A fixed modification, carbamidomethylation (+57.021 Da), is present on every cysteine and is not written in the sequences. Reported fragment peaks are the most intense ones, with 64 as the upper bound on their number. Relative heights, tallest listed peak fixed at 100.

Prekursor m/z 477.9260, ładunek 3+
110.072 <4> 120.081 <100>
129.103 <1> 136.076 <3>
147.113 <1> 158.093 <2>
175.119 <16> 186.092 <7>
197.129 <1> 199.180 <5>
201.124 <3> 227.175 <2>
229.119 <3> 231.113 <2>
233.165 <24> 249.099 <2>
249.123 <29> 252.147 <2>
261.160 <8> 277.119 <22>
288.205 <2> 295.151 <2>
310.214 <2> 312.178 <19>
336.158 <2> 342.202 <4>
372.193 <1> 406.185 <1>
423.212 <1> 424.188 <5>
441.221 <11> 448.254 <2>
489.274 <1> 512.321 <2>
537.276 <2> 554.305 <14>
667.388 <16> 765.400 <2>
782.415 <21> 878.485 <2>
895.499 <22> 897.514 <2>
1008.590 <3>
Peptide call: FEFILDILEHR
Certainty: 99%
PTMs: none | Formula: C68H102N16O18 | Calculated mass: 1430.7558 Da | Explained intensity: 91% | Bonds covered: 9 of 10 | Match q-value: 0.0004 | Observed mass: 1430.756 Da
Marked peaks: {"110.072": "imm H", "120.081": "imm F", "158.093": "y1-17", "175.119": "y1", "199.180": "internal IL-28", "201.124": "internal LD-28", "227.175": "internal IL", "229.119": "internal LD", "233.165": "internal FI-28", "249.123": "a2", "261.160": "internal FI", "277.119": "b2", "295.151": "y2-17", "312.178": "y2", "342.202": "internal ILD", "423.212": "y3-18", "424.188": "b3", "441.221": "y3", "448.254": "y7^2+", "489.274": "internal FILD", "537.276": "b4", "554.305": "y4", "667.388": "y5", "782.415": "y6", "895.499": "y7", "1008.590": "y8"}

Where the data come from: Species in the dataset: Spodoptera frugiperda and Trichoplusia ni. Sample conditions: strain: Sf21; material: cells; extract: tryptic peptides, high pH reversed-phase prefractionated; method: MaxQuant Andromeda peak list, HCD FTMS. Protease for the digest: trypsin. Fragments with a clear isotope pattern were recalculated as singly charged ions.